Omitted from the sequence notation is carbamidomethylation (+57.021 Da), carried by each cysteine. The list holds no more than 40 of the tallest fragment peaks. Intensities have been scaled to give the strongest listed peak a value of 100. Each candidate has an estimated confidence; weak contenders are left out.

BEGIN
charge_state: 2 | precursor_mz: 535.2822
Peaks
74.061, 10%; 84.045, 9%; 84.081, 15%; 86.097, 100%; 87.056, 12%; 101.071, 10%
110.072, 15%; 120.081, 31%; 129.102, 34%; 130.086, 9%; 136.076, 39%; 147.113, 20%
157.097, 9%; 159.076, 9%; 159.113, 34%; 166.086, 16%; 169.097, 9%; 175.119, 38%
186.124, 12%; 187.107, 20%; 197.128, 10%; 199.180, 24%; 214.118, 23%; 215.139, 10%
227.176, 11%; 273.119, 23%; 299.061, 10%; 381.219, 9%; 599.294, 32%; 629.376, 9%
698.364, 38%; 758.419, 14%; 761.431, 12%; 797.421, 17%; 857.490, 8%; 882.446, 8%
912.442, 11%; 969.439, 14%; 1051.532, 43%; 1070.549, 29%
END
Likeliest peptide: TGNVVFNYR
ID confidence: 0.90
Elemental formula: C48H72N14O14
Precursor mass error: +13.6 ppm
Explained intensity: 29%
Bond coverage: 5 of 8
Precursor neutral mass: 1068.550 Da
Stretches of unproven order: T1-G2, F6-Y8
Annotated peaks:
175.119 → y1
599.294 → y4
698.364 → y5
159.076 → b2
273.119 → b3
74.061 → a1
87.056 → imm. N
120.081 → imm. F
136.076 → imm. Y

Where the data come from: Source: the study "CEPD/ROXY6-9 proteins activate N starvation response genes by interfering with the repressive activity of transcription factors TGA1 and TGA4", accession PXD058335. The sample was obtained from Arabidopsis thaliana. Recorded for this sample: strain: Col-0; material: root; treatment: biotin 150 µM, 1 h; extract: streptavidin pull-down of biotinylated proteins. Peptides were produced with trypsin as the protease. The mass spectrometer was Q Exactive HF. Note that fragments of known charge are reported as if singly charged.